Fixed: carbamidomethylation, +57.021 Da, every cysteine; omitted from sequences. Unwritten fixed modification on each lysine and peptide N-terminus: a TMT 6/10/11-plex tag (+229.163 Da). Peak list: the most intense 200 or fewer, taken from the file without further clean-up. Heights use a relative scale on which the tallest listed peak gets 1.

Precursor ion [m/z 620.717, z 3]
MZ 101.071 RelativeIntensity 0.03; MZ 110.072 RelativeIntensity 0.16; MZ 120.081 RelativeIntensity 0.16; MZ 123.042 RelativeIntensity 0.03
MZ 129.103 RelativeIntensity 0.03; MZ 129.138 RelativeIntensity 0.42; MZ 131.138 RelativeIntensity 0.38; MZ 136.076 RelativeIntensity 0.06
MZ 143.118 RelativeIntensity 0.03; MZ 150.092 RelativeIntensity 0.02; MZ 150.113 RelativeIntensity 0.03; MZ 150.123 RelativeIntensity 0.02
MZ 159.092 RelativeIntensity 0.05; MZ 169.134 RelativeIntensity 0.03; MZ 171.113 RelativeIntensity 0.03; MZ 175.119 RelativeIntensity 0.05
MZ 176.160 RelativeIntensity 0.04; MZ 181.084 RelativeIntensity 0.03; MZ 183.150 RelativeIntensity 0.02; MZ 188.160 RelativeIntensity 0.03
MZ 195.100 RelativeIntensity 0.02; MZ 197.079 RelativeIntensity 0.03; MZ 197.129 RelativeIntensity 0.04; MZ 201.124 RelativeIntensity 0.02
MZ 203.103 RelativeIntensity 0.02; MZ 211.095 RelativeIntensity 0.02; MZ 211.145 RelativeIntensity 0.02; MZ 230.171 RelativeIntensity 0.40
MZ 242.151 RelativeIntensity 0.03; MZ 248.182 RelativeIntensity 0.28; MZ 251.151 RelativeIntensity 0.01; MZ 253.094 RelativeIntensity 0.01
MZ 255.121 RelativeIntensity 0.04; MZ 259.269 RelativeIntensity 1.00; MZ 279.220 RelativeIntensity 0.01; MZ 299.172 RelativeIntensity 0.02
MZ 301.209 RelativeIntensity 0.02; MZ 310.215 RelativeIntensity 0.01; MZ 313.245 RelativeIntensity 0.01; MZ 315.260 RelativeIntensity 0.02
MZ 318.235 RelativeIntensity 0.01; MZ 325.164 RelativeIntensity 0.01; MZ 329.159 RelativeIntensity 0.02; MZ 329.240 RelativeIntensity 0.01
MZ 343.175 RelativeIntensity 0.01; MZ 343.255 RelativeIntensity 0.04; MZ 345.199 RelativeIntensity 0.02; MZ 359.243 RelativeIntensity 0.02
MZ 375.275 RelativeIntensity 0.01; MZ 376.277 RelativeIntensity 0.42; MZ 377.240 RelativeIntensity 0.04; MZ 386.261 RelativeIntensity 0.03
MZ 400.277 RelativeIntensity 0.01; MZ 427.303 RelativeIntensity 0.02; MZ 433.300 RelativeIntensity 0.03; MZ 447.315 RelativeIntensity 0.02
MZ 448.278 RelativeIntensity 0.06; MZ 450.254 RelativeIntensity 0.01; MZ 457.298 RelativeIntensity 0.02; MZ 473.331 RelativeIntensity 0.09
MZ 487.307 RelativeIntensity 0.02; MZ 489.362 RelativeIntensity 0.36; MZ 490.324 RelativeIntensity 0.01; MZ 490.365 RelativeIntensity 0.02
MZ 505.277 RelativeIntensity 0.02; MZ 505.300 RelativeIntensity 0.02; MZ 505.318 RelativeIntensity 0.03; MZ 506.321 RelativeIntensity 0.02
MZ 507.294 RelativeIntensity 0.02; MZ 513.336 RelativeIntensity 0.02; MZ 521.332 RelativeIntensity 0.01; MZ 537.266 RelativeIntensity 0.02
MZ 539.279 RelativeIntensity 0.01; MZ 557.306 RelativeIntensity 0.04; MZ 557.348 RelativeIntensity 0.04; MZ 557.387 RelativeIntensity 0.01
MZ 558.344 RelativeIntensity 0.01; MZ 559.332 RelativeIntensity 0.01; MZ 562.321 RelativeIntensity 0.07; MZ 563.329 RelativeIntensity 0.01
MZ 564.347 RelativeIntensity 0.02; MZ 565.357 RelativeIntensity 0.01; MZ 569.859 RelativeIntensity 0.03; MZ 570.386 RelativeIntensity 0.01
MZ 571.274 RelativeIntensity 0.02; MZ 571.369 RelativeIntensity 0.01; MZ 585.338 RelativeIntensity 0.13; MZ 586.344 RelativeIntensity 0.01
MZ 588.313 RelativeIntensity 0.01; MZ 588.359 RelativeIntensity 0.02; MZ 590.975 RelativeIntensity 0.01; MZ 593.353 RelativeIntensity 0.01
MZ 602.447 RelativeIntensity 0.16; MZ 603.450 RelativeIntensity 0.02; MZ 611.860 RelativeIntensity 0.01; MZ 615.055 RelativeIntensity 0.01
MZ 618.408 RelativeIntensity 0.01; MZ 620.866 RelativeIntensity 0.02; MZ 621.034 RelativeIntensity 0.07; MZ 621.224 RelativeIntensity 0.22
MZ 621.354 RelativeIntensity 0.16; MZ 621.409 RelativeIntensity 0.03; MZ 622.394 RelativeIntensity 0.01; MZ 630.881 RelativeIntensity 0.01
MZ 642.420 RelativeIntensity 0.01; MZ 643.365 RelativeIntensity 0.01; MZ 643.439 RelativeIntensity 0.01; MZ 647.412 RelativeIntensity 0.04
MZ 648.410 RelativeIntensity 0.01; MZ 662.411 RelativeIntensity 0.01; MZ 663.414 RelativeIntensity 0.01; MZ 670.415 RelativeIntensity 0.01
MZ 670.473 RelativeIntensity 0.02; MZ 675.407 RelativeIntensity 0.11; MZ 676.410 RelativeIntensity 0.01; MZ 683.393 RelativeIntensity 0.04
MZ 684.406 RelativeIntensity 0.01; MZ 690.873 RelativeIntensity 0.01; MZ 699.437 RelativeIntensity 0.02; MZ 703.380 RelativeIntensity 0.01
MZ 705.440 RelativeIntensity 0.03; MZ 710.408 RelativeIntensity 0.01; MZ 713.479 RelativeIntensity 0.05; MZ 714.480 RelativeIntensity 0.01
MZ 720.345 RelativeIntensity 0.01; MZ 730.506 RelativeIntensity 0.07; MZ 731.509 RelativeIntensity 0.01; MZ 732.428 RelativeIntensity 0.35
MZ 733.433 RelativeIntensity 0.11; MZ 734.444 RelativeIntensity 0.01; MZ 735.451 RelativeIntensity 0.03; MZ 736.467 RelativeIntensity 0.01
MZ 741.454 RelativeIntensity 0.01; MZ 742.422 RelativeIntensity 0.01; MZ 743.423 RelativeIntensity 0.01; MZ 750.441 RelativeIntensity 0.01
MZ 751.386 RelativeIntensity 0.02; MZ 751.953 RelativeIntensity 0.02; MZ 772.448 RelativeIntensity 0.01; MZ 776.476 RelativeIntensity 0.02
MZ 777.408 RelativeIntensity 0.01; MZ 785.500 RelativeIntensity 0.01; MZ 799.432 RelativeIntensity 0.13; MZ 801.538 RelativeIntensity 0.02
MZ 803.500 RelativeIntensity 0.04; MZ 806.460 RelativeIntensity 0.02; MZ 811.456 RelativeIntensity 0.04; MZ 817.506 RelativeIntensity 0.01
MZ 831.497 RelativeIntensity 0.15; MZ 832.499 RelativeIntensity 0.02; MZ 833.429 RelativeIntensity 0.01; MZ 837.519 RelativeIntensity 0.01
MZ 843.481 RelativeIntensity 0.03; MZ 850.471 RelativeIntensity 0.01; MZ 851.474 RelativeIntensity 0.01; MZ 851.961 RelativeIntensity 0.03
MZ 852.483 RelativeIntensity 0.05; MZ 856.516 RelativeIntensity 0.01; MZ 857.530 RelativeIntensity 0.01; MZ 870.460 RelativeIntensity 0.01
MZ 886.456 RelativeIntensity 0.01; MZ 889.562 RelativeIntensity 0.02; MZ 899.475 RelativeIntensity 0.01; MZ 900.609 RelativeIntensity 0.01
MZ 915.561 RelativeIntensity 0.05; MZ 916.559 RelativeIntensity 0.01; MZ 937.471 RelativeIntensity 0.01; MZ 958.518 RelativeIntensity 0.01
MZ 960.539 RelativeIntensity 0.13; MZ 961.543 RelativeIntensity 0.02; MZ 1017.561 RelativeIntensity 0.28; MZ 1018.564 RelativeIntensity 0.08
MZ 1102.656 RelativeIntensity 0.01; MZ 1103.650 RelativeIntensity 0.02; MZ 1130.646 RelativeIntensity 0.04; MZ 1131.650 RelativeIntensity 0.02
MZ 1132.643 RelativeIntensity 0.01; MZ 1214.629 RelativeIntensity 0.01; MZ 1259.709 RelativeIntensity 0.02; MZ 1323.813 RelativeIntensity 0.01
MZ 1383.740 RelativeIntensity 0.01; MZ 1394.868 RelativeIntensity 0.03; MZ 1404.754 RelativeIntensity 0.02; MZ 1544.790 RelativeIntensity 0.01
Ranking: {"FQGLGVEGLQILK": 0.99}
PTMs: only the fixed ones
Matched intensity: 46%
Backbone bonds with an ion: 12 of 12
From protein: Protein AroA(G) (aroA, P39912)
Annotated peaks: 101.07 -> immonium Q; 120.08 -> immonium F; 129.14 -> reporter ion; 131.14 -> reporter ion; 230.17 -> tag ion; 299.17 -> internal-QGL; 376.28 -> y1; 377.24 -> b1; 489.36 -> y2; 490.37 -> y2 isotope; 505.30 -> b2; 562.32 -> b3; 563.33 -> b3 isotope; 602.45 -> y3; 603.45 -> y3 isotope; 647.41 -> a4; 648.41 -> a4 isotope; 675.41 -> b4; 676.41 -> b4 isotope; 713.48 -> y4-NH3; 714.48 -> y4-NH3 isotope; 730.51 -> y4; 731.51 -> y4 isotope; 732.43 -> b5; 733.43 -> b5 isotope; 803.50 -> a6; 831.50 -> b6; 832.50 -> b6 isotope; 900.61 -> y6; 960.54 -> b7; 961.54 -> b7 isotope; 1017.56 -> b8; 1018.56 -> b8 isotope; 1102.66 -> a9; 1130.65 -> b9; 1131.65 -> b9 isotope; 1132.64 -> b9 2nd isotope

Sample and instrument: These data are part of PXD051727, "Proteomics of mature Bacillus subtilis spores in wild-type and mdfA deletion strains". The material is from Bacillus subtilis PY79. Sample conditions: strain: PY79; material: mature spores; extract: high pH reversed-phase peptide fraction; fraction: 7. Digest: trypsin. Run on Orbitrap Fusion.